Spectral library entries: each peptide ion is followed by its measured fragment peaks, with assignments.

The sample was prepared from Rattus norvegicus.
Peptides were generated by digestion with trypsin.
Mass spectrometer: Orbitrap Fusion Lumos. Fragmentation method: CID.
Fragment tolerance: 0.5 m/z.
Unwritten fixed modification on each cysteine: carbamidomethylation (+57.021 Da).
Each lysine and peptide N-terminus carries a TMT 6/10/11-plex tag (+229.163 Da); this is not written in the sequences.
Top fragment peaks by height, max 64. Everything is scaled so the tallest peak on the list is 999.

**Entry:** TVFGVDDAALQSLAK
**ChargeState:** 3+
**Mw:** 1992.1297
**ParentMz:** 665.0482
|m/z|intensità|assegnazione|
|---|---|---|
|313.20|48||
|376.28|379|y1|
|377.24|73|y1 iso1|
|429.33|68|y2-H2O|
|430.31|35||
|435.99|35||
|442.27|40||
|446.29|37||
|447.25|917|y2|
|448.25|181|y2 iso1|
|517.89|70|b8(2+)|
|553.49|279|b9(2+)|
|560.37|148|y3|
|561.38|53|y3 iso1|
|594.03|56||
|600.90|45||
|601.73|40||
|608.66|291||
|610.09|400|b10(2+)|
|615.77|46||
|621.57|41||
|627.14|193||
|628.34|49||
|629.47|60|y4-H2O|
|630.39|37||
|631.72|36||
|637.40|51||
|641.25|56||
|642.50|39||
|644.12|101||
|645.01|38||
|647.38|159|y4|
|648.33|78|y4 iso1|
|650.27|39||
|651.24|84||
|653.23|166||
|654.03|55||
|655.19|36||
|656.15|113||
|657.09|45||
|659.02|51||
|673.62|46||
|700.79|44||
|708.36|331||
|709.06|261|y12(2+)|
|717.33|233|b12(2+)|
|717.95|246||
|718.81|49||
|741.47|65||
|742.38|39||
|756.17|48||
|757.39|45||
|764.84|835|b13-H2O(2+)|
|765.46|999||
|774.15|312|b13(2+)|
|775.24|111||
|776.53|43||
|800.58|66||
|809.41|440|b14(2+)|
|810.05|549||
|835.36|40||
|1105.64|107|b9|
|1106.63|66|b9 iso1|
|1218.70|45|b10|
Match probability: 99%

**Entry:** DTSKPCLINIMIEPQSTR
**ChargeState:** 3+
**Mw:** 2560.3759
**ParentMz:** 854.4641
|m/z|intensità|assegnazione|
|---|---|---|
|433.25|147||
|445.77|188|b4(2+)|
|546.36|163||
|574.54|205|b6(2+)|
|588.27|594|y5|
|616.90|255||
|630.74|315|b7(2+)|
|632.40|198||
|659.42|145||
|673.50|102||
|687.52|621|b8(2+)|
|696.28|156||
|717.30|164|y6|
|723.38|319||
|731.82|186||
|744.53|999|b9(2+)|
|780.12|357||
|786.95|129||
|787.76|123||
|788.85|517||
|800.86|737|b10(2+)|
|801.65|233||
|812.11|109||
|816.33|99||
|817.77|147||
|821.71|99||
|822.56|197||
|827.54|101|y14-H2O(2+)|
|830.47|290|y7|
|832.95|217||
|833.90|134||
|837.54|152||
|838.66|180||
|841.24|117||
|842.59|205||
|845.44|180||
|866.54|409|b11(2+)|
|888.52|118||
|890.49|102|b4|
|923.08|273|b12(2+)|
|943.14|290||
|952.10|220||
|961.49|505|y8|
|978.79|103|b13-H2O(2+)|
|985.59|279||
|986.72|133||
|987.60|711|b5 or b13(2+)|
|1003.52|292||
|1008.58|220||
|1065.13|218||
|1074.59|208|y9|
|1093.62|102||
|1099.78|115||
|1109.26|279|y17(2+)|
|1116.57|118||
|1166.78|159||
|1188.62|409|y10|
|1193.43|111||
|1194.34|100||
|1202.37|735||
|1203.31|351||
|1204.29|225||
|1301.66|129|y11|
|1671.90|107|y14|
Match probability: 99%

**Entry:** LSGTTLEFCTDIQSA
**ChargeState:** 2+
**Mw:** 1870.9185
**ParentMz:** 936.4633
|m/z|intensità|assegnazione|
|---|---|---|
|376.29|47||
|588.33|45|b4|
|616.70|41||
|618.33|51||
|624.98|44||
|642.86|67||
|689.52|48|b5|
|715.52|45||
|716.47|69||
|719.22|88||
|727.73|49||
|728.34|118||
|730.47|43||
|742.35|91||
|767.12|49||
|770.82|57||
|775.69|95||
|781.32|51||
|784.10|268||
|784.88|372||
|794.21|172|y7|
|795.26|68|y7 iso1|
|798.14|356||
|802.50|291|b6|
|803.43|167|b6 iso1|
|839.73|43||
|840.50|58||
|848.73|72||
|854.39|228||
|856.21|41||
|863.40|44||
|882.70|122||
|883.58|127||
|887.69|41||
|892.35|999||
|893.18|68||
|897.24|42||
|900.89|44||
|903.53|64|a7|
|904.50|54||
|910.24|41||
|913.60|45|b7-H2O|
|914.53|43||
|919.03|261||
|923.46|42|y8-H2O|
|925.21|41||
|926.32|42||
|927.95|288||
|1011.49|46||
|1070.56|85|y9|
|1071.50|104||
|1075.61|150||
|1078.58|187|b8|
|1079.64|287||
|1103.58|98||
|1160.77|71||
|1238.64|93|b9|
|1239.60|93||
|1340.64|68||
|1454.76|76|b11|
|1455.80|143||
|1567.78|91|b12|
|1568.82|397||
|1714.96|52||
Match probability: 99%

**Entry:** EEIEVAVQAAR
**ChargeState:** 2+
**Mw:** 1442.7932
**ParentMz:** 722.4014
|m/z|intensità|assegnazione|
|---|---|---|
|359.17|177|b1|
|450.67|170||
|460.27|151|a2|
|488.15|392|b2|
|522.51|115||
|541.72|141||
|544.00|123||
|564.21|128||
|573.36|211|a3|
|582.00|215||
|601.42|189|b3|
|605.69|126||
|615.29|191|y6|
|617.40|146||
|618.33|130||
|628.70|310||
|639.90|116||
|648.91|202||
|658.40|182||
|660.14|119||
|664.13|152||
|666.97|181||
|668.42|107||
|670.49|121||
|672.69|146||
|677.36|149||
|678.34|283||
|679.18|146||
|686.47|147||
|687.29|331||
|689.52|143||
|690.36|361||
|694.33|127||
|697.00|141||
|699.42|267||
|700.23|159||
|701.69|278||
|704.43|999||
|705.73|321||
|706.51|175||
|713.38|798|prec-H2O(2+)|
|714.23|394||
|730.32|454|b4|
|775.99|115||
|783.40|105||
|829.37|218|b5|
|843.48|488|y8|
|845.74|141||
|900.53|389|b6|
|910.38|200||
|914.47|126||
|956.59|432|y9|
|967.18|338||
|968.40|113||
|999.51|236|b7|
|1027.41|148||
|1067.60|108||
|1085.61|259|y10|
|1127.60|125|b8|
|1214.58|121||
|1285.69|439||
|1286.67|306||
|1287.61|145||
|1289.73|124||
Match probability: 99%

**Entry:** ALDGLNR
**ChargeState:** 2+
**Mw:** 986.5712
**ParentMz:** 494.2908
|m/z|intensità|assegnazione|
|---|---|---|
|175.15|63|y1|
|230.22|47||
|255.07|20||
|272.12|25|y2-NH3|
|273.16|24||
|301.21|30|b1|
|371.73|24||
|376.18|43||
|394.63|22||
|405.49|21||
|410.22|20||
|414.26|57|b2|
|431.22|29||
|442.22|55|y4-NH3|
|458.18|49||
|459.21|999|y4|
|459.87|50||
|461.53|21||
|462.27|21||
|463.41|36||
|464.43|30||
|468.28|26||
|471.38|40||
|472.73|290||
|473.53|68||
|476.29|108||
|477.25|92||
|478.26|116||
|479.28|47||
|481.35|33||
|482.20|32||
|483.15|48||
|484.31|52||
|485.51|505|prec-H2O(2+)|
|486.80|46||
|488.19|143||
|528.24|24||
|529.27|965|b3|
|530.20|28|b3 iso1|
|546.00|20||
|574.26|51|y5|
|578.06|21||
|581.92|27||
|586.28|85|b4|
|606.25|66||
|607.26|32||
|610.56|22||
|618.06|41||
|626.95|21||
|653.45|22||
|662.08|109||
|662.90|34||
|671.48|27||
|681.41|25|b5-H2O|
|687.32|38|y6|
|699.36|145|b5|
|758.30|45||
|812.43|27||
|813.41|198|b6|
|829.48|108||
|830.44|107||
|831.41|66||
|832.42|32||
|833.41|36||
Match probability: 99%

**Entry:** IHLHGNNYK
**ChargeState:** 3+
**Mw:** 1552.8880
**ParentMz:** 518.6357
|m/z|intensità|assegnazione|
|---|---|---|
|230.18|28||
|334.91|17||
|343.08|28||
|351.79|211||
|365.84|132|b4(2+)|
|376.22|128|y1|
|377.16|16|y1 iso1|
|387.97|23||
|394.20|74|b5(2+)|
|394.95|15||
|395.82|23||
|414.50|15||
|437.20|16||
|451.44|110|b6(2+)|
|454.41|16||
|460.00|20||
|464.42|29||
|466.29|180||
|472.81|54||
|480.33|96|b2|
|481.38|190|y6(2+)|
|486.53|174||
|492.38|26||
|497.29|221||
|498.30|138||
|499.48|25||
|500.47|16||
|503.07|22||
|503.89|52||
|504.56|26||
|506.99|126||
|508.32|165|b7(2+)|
|509.69|60||
|512.88|999|prec-H2O(3+)|
|538.04|26||
|539.33|105|y2|
|565.35|36|a3|
|567.28|17||
|575.98|49||
|581.33|19||
|589.84|49|b8(2+)|
|590.65|18||
|593.34|202|b3|
|594.30|45|b3 iso1|
|606.45|21|y8(2+)|
|608.50|46||
|628.33|22||
|636.10|15||
|638.79|28||
|653.31|73|y3|
|654.22|19|y3 iso1|
|662.56|20||
|689.58|51||
|690.52|29||
|691.38|20||
|698.13|178||
|699.10|96||
|700.20|45||
|730.44|62|b4|
|731.43|17|b4 iso1|
|767.42|65|y4|
|807.39|29||
|824.50|167|y5|
|825.48|51|y5 iso1|
Match probability: 99%